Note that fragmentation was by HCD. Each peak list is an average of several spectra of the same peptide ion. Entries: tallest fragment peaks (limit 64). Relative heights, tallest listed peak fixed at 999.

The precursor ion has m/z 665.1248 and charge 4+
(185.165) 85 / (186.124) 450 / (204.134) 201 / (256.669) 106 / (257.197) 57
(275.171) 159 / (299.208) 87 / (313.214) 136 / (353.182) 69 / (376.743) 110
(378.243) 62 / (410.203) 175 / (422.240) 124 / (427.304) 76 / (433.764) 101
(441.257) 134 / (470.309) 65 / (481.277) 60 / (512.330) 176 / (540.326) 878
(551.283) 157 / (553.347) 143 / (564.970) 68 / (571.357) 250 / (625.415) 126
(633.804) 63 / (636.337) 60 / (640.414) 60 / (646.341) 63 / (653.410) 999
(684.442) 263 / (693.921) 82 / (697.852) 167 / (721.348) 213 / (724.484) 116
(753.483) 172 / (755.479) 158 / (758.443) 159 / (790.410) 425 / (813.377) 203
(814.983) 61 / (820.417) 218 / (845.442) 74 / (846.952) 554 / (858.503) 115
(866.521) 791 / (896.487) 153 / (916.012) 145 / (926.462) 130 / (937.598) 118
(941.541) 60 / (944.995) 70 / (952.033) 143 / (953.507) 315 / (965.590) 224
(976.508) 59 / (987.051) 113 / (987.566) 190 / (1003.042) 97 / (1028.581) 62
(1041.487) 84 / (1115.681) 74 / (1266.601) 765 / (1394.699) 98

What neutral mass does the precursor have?
(m/z − 1.00728) × 4 = 2656.470 Da.

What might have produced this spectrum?
GRLNVLVNVLGKKPQDLFDEFAGK, 99%

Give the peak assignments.
186.124 is y2-H2O, 204.134 is y2, 257.197 is int. KK, 275.171 is y3, 299.208 is int. LGK, 376.743 is b7 2+, 422.240 is y4, 427.304 is int. LGKK, 433.764 is b8 2+, 441.257 is b4, 512.330 is a5, 540.326 is b5, 551.283 is y5, 564.970 is y15 3+, 625.415 is a6, 633.804 is y11 2+, 653.410 is b6, 697.852 is y12 2+, 790.410 is y14 2+, 813.377 is y7, 846.952 is y15 2+, 866.521 is b8, 896.487 is y16 2+, 926.462 is y8, 937.598 is a9, 944.995 is y17-NH3 2+, 953.507 is y17 2+, 965.590 is b9, 1003.042 is y18 2+, 1041.487 is y9, 1266.601 is y11, 1394.699 is y12

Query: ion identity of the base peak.
The signal at m/z 653.410 is annotated b6: the first 6 residues (GRLNVL), charge 1+.

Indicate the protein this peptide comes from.
2-oxoglutarate dehydrogenase E1 component (sucA, P0AFG3), residues 262 to 285.